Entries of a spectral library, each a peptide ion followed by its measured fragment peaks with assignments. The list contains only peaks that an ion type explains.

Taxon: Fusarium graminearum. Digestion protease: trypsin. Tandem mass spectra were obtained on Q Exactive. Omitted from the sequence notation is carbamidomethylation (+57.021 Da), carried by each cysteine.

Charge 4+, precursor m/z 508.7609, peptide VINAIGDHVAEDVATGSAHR
(185.165,100) a2,
(628.318,97) y6,
(527.270,80) y5,
(699.355,67) y7,
(1113.531,29) y11,
(158.093,28) y1-NH3,
(175.120,27) y1,
(213.160,25) b2,
(470.249,19) y4,
(186.088,18) int(NA),
(299.172,17) int(INA),
(310.115,17) int(GDH),
(681.344,17) y7-H2O,
(314.663,15) y6++,
(798.427,13) y8,
(409.184,12) int(GDHV),
(312.179,10) y2,
(228.135,10) int(IN),
(1234.613,10) b12,
(913.455,9) y9,
(761.357,9) y15++,
(383.217,9) y3,
(1042.495,9) y10,
(341.176,9) y7-H2O++,
(327.203,8) b3,
(1095.515,8) y11-H2O,
(1212.594,7) y12,
(264.138,6) y5++,
(398.241,6) b4,
(305.657,6) y6-H2O++,
(675.330,6) y13++,
(610.301,6) y6-H2O,
(780.411,6) y8-H2O,
(817.899,6) y16++,
(423.200,5) int(IGDH),
(350.181,5) y7++
Match probability: 0.99

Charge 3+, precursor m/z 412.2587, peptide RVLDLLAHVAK
(484.289,100) b4,
(86.097,90) imm L/I,
(597.374,46) b5,
(110.072,36) imm H,
(308.172,27) int(AHV),
(525.316,26) y5,
(209.104,23) int(AH),
(781.495,16) b7,
(317.219,15) y3,
(237.135,14) int(HV),
(454.278,12) y4,
(129.103,12) y1-H2O,
(710.458,11) b6,
(227.643,11) y4++,
(147.113,11) y1,
(322.188,10) int(LAH),
(209.140,10) int(HV-CO),
(130.087,10) y1-NH3,
(369.262,8) b3,
(218.151,8) y2,
(638.400,8) y6,
(379.210,8) int(AHVA),
(256.177,7) b2,
(459.781,7) b8++,
(467.263,5) b4-NH3,
(263.161,5) y5++,
(421.257,5) int(LAHV),
(753.500,5) a7,
(682.463,4) a6,
(88.040,4) imm D,
(569.379,3) a5,
(228.182,3) a2,
(181.109,3) int(AH-CO),
(341.267,3) a3,
(319.703,3) y6++,
(201.124,2) y2-NH3,
(509.317,2) b9++,
(229.119,2) int(LD),
(580.349,1) b5-NH3,
(200.140,1) y2-H2O,
(239.151,1) b2-NH3,
(436.269,1) y4-H2O,
(112.088,1) imm R-NH3
Match probability: 0.99

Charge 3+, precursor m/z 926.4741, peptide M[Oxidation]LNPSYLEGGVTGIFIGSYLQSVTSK
(1069.556,100) y10,
(1329.707,43) y12,
(1182.639,36) y11,
(261.128,35) b2,
(762.441,27) y7,
(1078.493,27) b10,
(375.170,26) b3,
(521.294,26) y5,
(1012.532,25) y9,
(335.193,24) y3,
(649.351,23) y6,
(1335.639,19) b13,
(1177.557,16) b11,
(964.454,15) b8,
(233.133,12) a2,
(704.312,12) b6-H2O,
(835.399,12) b7,
(632.332,10) y6-NH3,
(434.261,9) y4,
(234.144,9) y2,
(590.285,9) int(PSYLE),
(722.321,9) b6,
(1318.615,8) b13-NH3,
(1051.533,8) y10-H2O,
(197.129,8) b2-CH4SO,
(1317.625,7) b13-H2O,
(1499.798,7) y14,
(1278.606,6) b12,
(1448.722,6) b14,
(818.372,5) b7-NH3,
(559.257,5) b5,
(272.161,5) int(TGI),
(311.173,5) b3-CH4SO,
(1060.486,4) b10-H2O,
(1061.472,4) b10-NH3
Match probability: 0.99

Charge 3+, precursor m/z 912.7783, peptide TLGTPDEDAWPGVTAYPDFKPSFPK
(1062.567,100) y9,
(1650.860,66) y15,
(575.319,54) y5,
(215.139,40) b2,
(714.272,32) int(PDEDAW),
(457.157,29) int(PDED),
(528.195,29) int(PDEDA),
(531.786,29) y9++,
(1397.721,27) y12,
(825.933,25) y15++,
(850.483,25) y7,
(1225.632,24) y10,
(272.161,24) b3,
(244.166,20) y2,
(213.087,20) int(PD),
(355.198,19) b4-H2O,
(1068.465,18) b10-H2O,
(254.151,18) b3-H2O,
(1296.664,16) y11,
(342.131,16) int(PDE),
(488.252,16) int(PDFK),
(373.209,14) b4,
(1076.541,14) y19++,
(226.155,13) y2-H2O,
(589.301,12) int(PGVTAY),
(426.237,12) int(PGVTA),
(703.417,10) y6,
(1086.485,9) b10,
(918.970,9) y16++,
(1553.800,8) y14,
(613.315,8) y10++,
(1182.569,7) y21++,
(882.380,7) b9-H2O,
(360.156,7) int(PDF),
(197.129,7) b2-H2O
Match probability: 0.99